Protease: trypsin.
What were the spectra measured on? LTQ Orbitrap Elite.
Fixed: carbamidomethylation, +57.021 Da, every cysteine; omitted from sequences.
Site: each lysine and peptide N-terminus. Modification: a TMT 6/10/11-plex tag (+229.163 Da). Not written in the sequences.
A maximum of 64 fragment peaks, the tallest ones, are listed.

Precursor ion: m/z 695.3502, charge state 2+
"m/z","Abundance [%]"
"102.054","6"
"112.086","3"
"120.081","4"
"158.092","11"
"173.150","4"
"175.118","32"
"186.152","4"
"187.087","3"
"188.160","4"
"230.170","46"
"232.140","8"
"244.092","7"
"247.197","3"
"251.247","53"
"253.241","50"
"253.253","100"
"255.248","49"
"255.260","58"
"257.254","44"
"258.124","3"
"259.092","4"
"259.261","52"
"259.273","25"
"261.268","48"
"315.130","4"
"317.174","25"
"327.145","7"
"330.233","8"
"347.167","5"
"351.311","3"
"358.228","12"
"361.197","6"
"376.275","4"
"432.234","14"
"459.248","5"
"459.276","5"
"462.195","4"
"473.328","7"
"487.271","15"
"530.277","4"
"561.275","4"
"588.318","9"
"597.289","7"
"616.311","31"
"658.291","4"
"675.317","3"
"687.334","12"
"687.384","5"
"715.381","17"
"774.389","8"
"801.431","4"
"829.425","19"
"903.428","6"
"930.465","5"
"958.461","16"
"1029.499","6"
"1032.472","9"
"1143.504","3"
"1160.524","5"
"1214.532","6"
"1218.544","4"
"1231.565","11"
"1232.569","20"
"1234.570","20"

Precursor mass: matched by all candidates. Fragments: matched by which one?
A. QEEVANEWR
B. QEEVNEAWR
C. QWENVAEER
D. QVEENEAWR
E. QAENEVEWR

QEEVNEAWR, labeled B.

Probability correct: 0.99
Peak labels:
102.054 immonium E
112.086 immonium R-NH3
158.092 y1-NH3
175.118 y1
230.170 tag ion
315.130 internal NEA
330.233 a1
358.228 b1
361.197 y2
432.234 y3
459.276 a2
487.271 b2
561.275 y4
588.318 a3
616.311 b3
658.291 y5-NH3
675.317 y5
687.384 a4
715.381 b4
774.389 y6
801.431 a5
829.425 b5
903.428 y7
930.465 a6
958.461 b6
1029.499 b7
1032.472 y8